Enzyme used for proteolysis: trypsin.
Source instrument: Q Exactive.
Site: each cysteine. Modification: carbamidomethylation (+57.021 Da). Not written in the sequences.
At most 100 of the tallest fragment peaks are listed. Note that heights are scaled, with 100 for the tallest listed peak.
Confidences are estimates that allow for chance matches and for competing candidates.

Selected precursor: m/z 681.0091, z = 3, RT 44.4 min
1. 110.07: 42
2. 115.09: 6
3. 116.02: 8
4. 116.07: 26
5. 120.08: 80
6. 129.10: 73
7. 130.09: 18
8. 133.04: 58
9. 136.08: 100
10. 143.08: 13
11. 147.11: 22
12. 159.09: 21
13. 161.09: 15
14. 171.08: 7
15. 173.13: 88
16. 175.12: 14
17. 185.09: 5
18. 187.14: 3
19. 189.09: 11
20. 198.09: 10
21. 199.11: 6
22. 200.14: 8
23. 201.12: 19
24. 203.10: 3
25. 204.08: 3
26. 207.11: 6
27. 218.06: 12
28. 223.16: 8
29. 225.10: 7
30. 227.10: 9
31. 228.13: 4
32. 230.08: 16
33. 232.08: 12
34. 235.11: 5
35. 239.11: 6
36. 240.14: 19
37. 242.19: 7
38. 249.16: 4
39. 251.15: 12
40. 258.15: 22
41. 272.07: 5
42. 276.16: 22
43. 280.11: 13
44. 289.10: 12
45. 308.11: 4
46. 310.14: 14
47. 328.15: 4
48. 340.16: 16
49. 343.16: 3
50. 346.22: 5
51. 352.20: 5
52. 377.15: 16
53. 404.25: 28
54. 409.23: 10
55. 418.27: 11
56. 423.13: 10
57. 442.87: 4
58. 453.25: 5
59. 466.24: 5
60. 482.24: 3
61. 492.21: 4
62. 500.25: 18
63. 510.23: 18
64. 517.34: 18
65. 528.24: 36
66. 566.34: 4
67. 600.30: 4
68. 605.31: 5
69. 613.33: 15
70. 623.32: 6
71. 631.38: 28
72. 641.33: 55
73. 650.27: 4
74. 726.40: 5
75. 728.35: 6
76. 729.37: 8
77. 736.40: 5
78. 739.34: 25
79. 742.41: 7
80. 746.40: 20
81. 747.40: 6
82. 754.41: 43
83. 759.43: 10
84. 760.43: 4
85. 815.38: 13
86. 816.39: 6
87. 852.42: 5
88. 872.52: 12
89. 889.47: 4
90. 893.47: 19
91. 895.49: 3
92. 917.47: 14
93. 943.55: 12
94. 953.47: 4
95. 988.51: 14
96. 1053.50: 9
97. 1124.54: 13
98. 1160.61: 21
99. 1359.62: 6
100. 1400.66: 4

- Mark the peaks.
  147.11 = y1; 276.16 = y2; 404.25 = y3; 517.34 = y4; 631.38 = y5; 746.40 = y6; 893.47 = y7; 1053.50 = y8; 1124.54 = y9; 189.09 = b2; 528.24 = b5; 641.33 = b6; 754.41 = b7; 917.47 = b8; 988.51 = b9; 129.10 = y1-H2O; 130.09 = y1-NH3; 258.15 = y2-H2O; 729.37 = y6-NH3; 171.08 = b2-H2O; 510.23 = b5-H2O; 623.32 = b6-H2O; 736.40 = b7-H2O; 161.09 = a2; 500.25 = a5; 613.33 = a6; 185.09 = internal TT-H2O; 200.14 = internal NI-CO; 203.10 = internal TT; 204.08 = internal AC-CO; 207.11 = internal YA-CO; 223.16 = internal HI-CO; 228.13 = internal NI; 230.08 = internal DN; 232.08 = internal AC; 235.11 = internal YA; 239.11 = internal TH; 242.19 = internal IK; 251.15 = internal HI; 280.11 = internal CF-CO; 308.11 = internal CF; 340.16 = internal TTH; 343.16 = internal DNI; 352.20 = internal THI; 377.15 = internal FDN; 423.13 = internal CFD; 453.25 = internal TTHI; 110.07 = imm(H); 120.08 = imm(F); 133.04 = imm(C(cam)); 136.08 = imm(Y)

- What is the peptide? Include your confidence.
  #1 STTTHILYACFDNIKEK: very strong

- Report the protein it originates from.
  Small ribosomal subunit protein uS7 (rpsG, A0A0B7GTV5, Treponema phagedenis), residues 37 to 53.